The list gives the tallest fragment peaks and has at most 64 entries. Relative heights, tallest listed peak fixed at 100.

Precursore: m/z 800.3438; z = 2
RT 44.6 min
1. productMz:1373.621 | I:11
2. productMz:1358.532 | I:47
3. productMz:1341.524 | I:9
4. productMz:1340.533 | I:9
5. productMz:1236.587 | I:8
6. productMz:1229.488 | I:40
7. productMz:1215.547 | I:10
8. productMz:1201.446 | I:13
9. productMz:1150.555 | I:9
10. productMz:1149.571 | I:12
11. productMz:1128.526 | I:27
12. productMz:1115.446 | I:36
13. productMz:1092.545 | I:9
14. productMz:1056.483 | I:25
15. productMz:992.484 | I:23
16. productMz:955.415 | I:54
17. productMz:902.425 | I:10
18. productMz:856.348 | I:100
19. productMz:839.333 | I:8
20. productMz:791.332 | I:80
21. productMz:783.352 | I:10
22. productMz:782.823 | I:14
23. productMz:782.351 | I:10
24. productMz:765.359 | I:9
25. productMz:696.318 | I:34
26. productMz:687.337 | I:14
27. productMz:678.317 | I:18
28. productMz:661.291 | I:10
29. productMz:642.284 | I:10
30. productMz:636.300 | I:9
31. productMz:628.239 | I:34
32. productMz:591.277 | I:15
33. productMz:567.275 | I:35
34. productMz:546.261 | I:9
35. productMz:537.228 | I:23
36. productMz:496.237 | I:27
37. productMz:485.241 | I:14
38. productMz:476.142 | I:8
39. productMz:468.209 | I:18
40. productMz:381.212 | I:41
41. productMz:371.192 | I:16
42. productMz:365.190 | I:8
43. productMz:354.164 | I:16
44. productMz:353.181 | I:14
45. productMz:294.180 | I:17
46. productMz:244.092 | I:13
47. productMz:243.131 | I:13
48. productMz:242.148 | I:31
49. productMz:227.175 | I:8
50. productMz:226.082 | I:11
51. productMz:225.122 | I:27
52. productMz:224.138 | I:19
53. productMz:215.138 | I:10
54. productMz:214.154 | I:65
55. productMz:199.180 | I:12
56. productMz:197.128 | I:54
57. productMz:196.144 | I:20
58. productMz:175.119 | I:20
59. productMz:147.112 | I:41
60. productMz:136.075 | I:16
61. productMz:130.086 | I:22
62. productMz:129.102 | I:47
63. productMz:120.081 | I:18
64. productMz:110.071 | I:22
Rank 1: QLENC(+57.02)VC(+57.02)EADSFK
How sure: almost certain
Other candidates: none
Chemical formula: C65H102N18O25S2
Explained intensity: 65%
Measured neutral mass: 1598.673 Da
Residues the ladder does not order: Q1-L2
Peak assignments: y1 +K = 147.112; y2 +F = 294.180; y3 +S = 381.212; y4 +D = 496.237; y5 +A = 567.275; y6 +E = 696.318; y7 +C(+57.02) = 856.348; y8 +V = 955.415; y9 +C(+57.02) = 1115.446; y10 +N = 1229.488; y11 +E = 1358.532; b2 +QL = 242.148; b3 +E = 371.192; y1-H2O = 129.102; y1-NH3 = 130.086; b2-H2O = 224.138; b2-NH3 = 225.122; b3-H2O = 353.181; b3-NH3 = 354.164; b4-NH3 = 468.209; b5-NH3 = 628.239; a2 = 214.154; prec-H2O^2+ = 791.332; internal LE-CO = 215.138; internal EN-H2O = 226.082; internal LE = 243.131; internal EN = 244.092; internal C(+57.02)EAD = 476.142; imm F = 120.081

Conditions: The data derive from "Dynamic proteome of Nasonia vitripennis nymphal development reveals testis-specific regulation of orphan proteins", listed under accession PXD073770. Species of origin: Nasonia vitripennis. Proteins were cut into peptides with trypsin. Instrument of acquisition: Q Exactive HF.